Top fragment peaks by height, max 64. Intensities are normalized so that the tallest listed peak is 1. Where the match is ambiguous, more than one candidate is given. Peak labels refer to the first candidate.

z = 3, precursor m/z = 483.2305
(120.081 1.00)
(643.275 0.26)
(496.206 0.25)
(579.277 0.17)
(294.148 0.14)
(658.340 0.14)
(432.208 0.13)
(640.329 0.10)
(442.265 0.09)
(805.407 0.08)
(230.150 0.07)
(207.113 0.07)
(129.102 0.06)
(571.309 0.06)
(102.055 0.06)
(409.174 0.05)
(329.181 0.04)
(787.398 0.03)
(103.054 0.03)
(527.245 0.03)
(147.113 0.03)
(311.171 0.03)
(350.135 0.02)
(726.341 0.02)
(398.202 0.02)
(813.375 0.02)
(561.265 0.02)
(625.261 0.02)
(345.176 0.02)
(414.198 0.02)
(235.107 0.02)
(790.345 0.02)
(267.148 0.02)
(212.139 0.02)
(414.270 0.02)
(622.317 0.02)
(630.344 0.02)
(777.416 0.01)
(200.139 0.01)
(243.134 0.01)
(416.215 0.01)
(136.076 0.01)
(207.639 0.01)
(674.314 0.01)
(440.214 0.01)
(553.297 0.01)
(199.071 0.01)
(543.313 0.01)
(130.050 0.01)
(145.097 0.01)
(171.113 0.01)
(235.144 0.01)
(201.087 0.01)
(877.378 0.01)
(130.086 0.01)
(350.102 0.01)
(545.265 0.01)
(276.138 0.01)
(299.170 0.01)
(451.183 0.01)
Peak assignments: y1 +K 147.113; y2 +M[Oxidation] 294.148; y3 +D 409.174; y4 +S 496.206; y5 +F 643.275; y6 +F 790.345; y7 +S 877.378; b2 +KA 200.139; b3 +E 329.181; b4 +I 442.265; b5 +E 571.309; b6 +S 658.340; b7 +F 805.407; y1-H2O 129.102; y1-NH3 130.086; y2-CH4SO 230.150; y2-H2O 276.138; y3-CH4SO 345.176; y4-CH4SO 432.208; y5-CH4SO 579.277; y5-H2O 625.261; y6-CH4SO 726.341; y7-CH4SO 813.375; b3-H2O 311.171; b5-H2O 553.297; b6-H2O 640.329; b7-H2O 787.398; a4 414.270; a5 543.313; a6 630.344; a7 777.416; int AE 201.087; int SF-CO 207.113; int SF 235.107; int EI 243.134; int SDM[Oxidation] 350.102; int FSD 350.135; Imm-E 102.055; Imm-F 120.081
Interpretation: KAEIESFFSDM[Oxidation]K
Confidence in the match: confident, 99%
PTMs: oxidation on M11
Chemical formula: C64H98N14O22S
Monoisotopic mass: 1446.6701 Da
Mass error: -0.3 ppm
Bond coverage: 10 of 11
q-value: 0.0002
From protein: Putative iron/lead transporter (NVIE_013460, A0A060HJ83)
Taxon: Nitrososphaera viennensis
Measured neutral mass: 1446.670 Da
Residues whose order the peaks leave open: K1-A2

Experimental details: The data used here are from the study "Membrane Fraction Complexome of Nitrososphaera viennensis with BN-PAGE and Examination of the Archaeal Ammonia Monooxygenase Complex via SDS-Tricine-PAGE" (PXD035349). The sample is from Nitrososphaera viennensis EN76. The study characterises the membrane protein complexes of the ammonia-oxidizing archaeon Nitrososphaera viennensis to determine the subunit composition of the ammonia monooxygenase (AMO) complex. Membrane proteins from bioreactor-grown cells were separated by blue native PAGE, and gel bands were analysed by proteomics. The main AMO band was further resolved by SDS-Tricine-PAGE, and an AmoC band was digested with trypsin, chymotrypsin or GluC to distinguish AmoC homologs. Sample conditions: strain: EN76; material: membrane fraction; medium: freshwater medium with ammonium chloride and pyruvate; setting: continuous bioreactor culture; extract: n-dodecyl-beta-D-maltoside solubilised membrane proteins, gel bands. Protease used: trypsin. MS used: Q Exactive HF. The software merged each recognised isotope cluster into one peak at charge 1.